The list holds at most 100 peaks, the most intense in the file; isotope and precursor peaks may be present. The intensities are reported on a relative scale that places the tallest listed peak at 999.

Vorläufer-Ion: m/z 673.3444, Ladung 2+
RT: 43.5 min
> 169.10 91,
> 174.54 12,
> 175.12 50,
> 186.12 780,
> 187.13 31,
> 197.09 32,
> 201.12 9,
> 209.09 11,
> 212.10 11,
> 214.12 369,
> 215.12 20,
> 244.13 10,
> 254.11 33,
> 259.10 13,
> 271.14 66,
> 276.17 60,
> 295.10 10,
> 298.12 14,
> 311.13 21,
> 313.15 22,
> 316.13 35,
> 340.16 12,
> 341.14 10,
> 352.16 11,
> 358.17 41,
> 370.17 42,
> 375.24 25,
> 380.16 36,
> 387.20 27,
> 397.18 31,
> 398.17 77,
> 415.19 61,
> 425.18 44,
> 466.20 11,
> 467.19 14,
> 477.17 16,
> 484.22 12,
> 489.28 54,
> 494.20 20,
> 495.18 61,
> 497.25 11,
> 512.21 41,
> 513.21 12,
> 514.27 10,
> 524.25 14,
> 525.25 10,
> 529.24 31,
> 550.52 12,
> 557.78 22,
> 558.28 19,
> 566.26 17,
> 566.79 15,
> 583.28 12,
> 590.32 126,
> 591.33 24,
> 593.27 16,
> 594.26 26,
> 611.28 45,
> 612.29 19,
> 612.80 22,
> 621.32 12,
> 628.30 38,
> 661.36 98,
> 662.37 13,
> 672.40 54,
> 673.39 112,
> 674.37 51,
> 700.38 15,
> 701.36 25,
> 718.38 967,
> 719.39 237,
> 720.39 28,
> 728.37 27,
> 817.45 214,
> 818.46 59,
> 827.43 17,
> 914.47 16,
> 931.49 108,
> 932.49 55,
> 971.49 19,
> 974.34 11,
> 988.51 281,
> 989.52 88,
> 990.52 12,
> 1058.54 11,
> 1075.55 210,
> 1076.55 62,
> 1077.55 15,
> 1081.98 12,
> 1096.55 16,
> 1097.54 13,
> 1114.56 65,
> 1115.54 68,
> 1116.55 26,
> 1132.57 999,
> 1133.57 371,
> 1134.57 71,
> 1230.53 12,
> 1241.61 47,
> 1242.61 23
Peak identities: 1132.57 -> y12; 718.38 -> y7; 186.12 -> a2; 1133.57 -> y12 M+1; 214.12 -> b2; 988.51 -> y10; 719.39 -> y7 M+1; 817.45 -> y8; 1075.55 -> y11; 590.32 -> y5; 931.49 -> y9; 661.36 -> y6; 989.52 -> y10 M+1; 398.17 -> b5-17; 1134.57 -> y12 M+2; 1115.54 -> y12-17; 271.14 -> b3; 1114.56 -> y12-18; 1076.55 -> y11 M+1; 415.19 -> b5; 276.17 -> y2; 818.46 -> y8 M+1; 932.49 -> y9 M+1; 489.28 -> y4; 175.12 -> y1; 611.28 -> b7-17; 512.21 -> b6-17; 358.17 -> b4; 628.30 -> b7; 316.13 -> int. GSGN; 254.11 -> b3-17; 197.09 -> b2-17; 529.24 -> b6; 187.13 -> a2 M+1; 397.18 -> b5-18; 720.39 -> y7 M+2; 387.20 -> a5; 1116.55 -> y12-17 M+1; 375.24 -> y3; 591.33 -> y5 M+1; 557.78 -> y12-18(2+); 215.12 -> b2 M+1; 558.28 -> y12-18(2+) M+1; 971.49 -> y10-17; 914.47 -> y9-17; 1077.55 -> y11 M+2; 566.79 -> y12(2+); 700.38 -> y7-18; 662.37 -> y6 M+1; 259.10 -> int. SGN; 990.52 -> y10 M+2; 340.16 -> b4-18; 513.21 -> b6-17 M+1; 341.14 -> b4-17; 244.13 -> int. VGS; 201.12 -> int. VT
Proposed peptide: NVGSGNVGATNVTR
Certainty: very strong
PTMs: none
Molecular formula: C53H92N20O21
Theoretical neutral mass: 1344.6746 Da
Precursor error: -0.3 ppm
Cleavages seen: 12 of 13
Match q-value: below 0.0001
Source protein: Glycerol-3-phosphate acyltransferase (plsY, O66905)
Residues: 32-45
Observed mass: 1344.674 Da

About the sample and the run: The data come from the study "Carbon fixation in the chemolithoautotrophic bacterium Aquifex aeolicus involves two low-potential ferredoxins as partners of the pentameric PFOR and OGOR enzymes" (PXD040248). The sample was obtained from Aquifex aeolicus. Conditions of this sample: strain: VF5; material: cells; medium: SME mineral medium with thiosulfate under H2/CO2; time: late exponential phase; extract: total protein extract (5% SDS), S-Trap digestion. Proteins were subjected to digestion with trypsin. Fragmentation: HCD; instrument: Q Exactive.